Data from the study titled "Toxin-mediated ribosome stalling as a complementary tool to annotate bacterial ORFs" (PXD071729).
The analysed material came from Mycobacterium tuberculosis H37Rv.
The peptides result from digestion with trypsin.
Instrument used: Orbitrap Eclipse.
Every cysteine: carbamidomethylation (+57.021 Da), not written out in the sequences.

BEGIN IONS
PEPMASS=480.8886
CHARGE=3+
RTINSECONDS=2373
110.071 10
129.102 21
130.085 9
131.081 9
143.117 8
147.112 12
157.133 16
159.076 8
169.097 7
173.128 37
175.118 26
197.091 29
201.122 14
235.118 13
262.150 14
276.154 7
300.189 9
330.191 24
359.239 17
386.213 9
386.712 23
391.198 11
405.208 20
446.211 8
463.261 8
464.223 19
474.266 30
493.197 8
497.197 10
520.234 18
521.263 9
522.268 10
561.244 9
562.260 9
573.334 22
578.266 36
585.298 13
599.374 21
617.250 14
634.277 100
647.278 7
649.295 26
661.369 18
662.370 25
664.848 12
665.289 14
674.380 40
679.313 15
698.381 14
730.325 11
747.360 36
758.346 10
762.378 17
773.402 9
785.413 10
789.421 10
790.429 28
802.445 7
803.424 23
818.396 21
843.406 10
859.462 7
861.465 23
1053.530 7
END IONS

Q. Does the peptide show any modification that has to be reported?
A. Yes. Modification list: oxidation on W10.

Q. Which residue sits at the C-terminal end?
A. Arginine, i.e. R.

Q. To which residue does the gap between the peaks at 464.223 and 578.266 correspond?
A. A gap of 114.043 fits asparagine (N), residue mass 114.043.

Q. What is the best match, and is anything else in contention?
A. APHTEEPTNW[Oxidation]SR, probable

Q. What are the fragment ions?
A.
m/z 110.07: H immonium
m/z 169.10: b(2)
m/z 175.12: y(1)
m/z 262.15: y(2)
m/z 446.21: y(3)-H2O
m/z 464.22: y(3)
m/z 561.24: y(4)-NH3
m/z 578.27: y(4)
m/z 647.28: b(6)-H2O
m/z 665.29: b(6)
m/z 679.31: y(5)

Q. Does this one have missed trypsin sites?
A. None present.

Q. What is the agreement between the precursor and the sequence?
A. The m/z calculates to 480.8883, so the error is +0.7 ppm.

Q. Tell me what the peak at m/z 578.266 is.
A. m/z 578.266: y(4), the last 4 residues (NWSR), charge 1+.

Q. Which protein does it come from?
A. RNA polymerase-binding transcription factor CarD (carD, P9WJG3), residues 76 to 87.